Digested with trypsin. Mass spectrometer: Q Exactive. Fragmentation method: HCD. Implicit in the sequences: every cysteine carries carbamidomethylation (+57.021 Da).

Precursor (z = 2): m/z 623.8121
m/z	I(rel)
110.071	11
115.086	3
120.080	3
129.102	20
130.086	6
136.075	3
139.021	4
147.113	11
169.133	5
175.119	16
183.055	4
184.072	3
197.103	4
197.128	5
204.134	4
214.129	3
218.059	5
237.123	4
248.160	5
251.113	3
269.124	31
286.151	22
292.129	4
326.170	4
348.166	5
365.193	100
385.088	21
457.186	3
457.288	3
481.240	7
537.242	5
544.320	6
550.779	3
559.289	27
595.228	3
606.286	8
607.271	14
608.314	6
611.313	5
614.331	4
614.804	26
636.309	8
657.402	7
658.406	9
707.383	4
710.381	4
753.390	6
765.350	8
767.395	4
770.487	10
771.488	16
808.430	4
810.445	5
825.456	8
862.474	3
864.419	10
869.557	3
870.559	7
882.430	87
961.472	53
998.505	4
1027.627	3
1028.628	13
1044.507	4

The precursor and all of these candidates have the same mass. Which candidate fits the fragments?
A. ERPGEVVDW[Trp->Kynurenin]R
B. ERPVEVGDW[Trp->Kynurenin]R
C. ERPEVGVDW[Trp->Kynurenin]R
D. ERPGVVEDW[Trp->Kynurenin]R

Best fit: B
Tally of matched b and y ions: 9 for A, 13 for B, 11 for C and 9 for D.

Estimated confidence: 0.90
Matched peaks: 175.119 -> y1, 365.193 -> y2, 537.242 -> y4, 636.309 -> y5, 765.350 -> y6, 864.419 -> y7, 961.472 -> y8, 481.240 -> y8 2+, 559.289 -> y9 2+, 286.151 -> b2, 611.313 -> b5, 710.381 -> b6, 882.430 -> b8, 348.166 -> y2-NH3, 550.779 -> y9-NH3 2+, 269.124 -> b2-NH3, 614.804 -> p-H2O 2+, 169.133 -> int. PV-CO, 197.128 -> int. PV, 326.170 -> int. PVE